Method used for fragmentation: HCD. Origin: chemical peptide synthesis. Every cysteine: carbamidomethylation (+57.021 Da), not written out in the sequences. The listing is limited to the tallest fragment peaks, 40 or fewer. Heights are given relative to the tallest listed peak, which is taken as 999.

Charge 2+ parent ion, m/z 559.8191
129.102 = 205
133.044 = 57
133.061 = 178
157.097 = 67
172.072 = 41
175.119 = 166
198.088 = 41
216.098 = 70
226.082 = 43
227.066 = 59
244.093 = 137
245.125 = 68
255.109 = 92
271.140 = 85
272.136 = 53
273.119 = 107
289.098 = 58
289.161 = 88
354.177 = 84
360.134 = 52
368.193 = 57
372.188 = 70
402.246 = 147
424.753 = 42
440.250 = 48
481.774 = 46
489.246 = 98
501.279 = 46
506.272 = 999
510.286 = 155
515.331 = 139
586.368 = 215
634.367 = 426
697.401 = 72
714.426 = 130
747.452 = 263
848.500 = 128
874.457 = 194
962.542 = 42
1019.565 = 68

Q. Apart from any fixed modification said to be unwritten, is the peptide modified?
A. Nope.

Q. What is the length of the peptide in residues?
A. Number of residues: 10.

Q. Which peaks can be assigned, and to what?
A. 175.119 [y1+]; 506.272 [y4+]; 634.367 [y5+]; 747.452 [y6+]; 848.500 [y7+]; 424.753 [y7++]; 962.542 [y8+]; 481.774 [y8++]; 1019.565 [y9+]; 510.286 [y9++]; 157.097 [b2+]; 271.140 [b3+]; 372.188 [b4+]; 245.125 [y2-NH3+]; 489.246 [y4-NH3+]; 501.279 [y9-H2O++]; 354.177 [b4-H2O+]; 129.102 [a2+]; 172.072 [int. GN]; 198.088 [int. NT-H2O]; 216.098 [int. NT]; 255.109 [int. GNT-H2O]; 273.119 [int. GNT]

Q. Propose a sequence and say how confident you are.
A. VGNTLKPFSR, 99%

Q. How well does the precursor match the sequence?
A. Error in ppm: -0.7 (calculated m/z 559.8195).

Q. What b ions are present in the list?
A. b2, b3 and b4.

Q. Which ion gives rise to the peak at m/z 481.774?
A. m/z 481.774 = y8++; the last 8 residues (NTLKPFSR), charge 2+.

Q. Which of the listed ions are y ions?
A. y1, y4, y5, y6, y7, y8 and y9.